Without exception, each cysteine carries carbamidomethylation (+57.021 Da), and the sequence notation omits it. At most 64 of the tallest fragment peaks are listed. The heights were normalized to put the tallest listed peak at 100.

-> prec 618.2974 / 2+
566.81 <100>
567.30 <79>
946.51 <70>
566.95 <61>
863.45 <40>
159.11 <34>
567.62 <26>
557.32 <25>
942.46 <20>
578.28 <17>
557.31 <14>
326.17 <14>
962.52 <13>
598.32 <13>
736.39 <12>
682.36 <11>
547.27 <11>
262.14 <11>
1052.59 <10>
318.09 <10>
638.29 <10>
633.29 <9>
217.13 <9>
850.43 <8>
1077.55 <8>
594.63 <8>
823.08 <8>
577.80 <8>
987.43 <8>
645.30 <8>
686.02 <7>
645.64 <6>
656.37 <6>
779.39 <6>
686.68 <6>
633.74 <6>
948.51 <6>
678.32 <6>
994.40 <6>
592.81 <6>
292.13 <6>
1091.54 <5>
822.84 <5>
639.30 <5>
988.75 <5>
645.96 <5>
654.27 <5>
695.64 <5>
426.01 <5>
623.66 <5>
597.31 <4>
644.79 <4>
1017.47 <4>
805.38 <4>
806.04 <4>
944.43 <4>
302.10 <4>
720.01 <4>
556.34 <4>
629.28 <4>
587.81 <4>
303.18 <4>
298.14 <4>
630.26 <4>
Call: SDDFPLEVADK
Probability: 0.60
Observed mass: 1234.580 Da
Explained peaks: y2 262.14 | b3 318.09 | y6-18 656.37

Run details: Material from Cuniculiplasma divulgatum was analysed. Cells bead-beaten in ammonium bicarbonate with protease inhibitors; RapiGest denaturation, DTT/iodoacetamide, overnight trypsin digestion; glycophosphorylase B standard spiked; nanoACQUITY UPLC with SYNAPT G2-Si label-free quantification. Conditions of this sample: strain: S5 (JCM 30642T); material: cells; medium: modified DSMZ medium 88. enzyme=trypsin.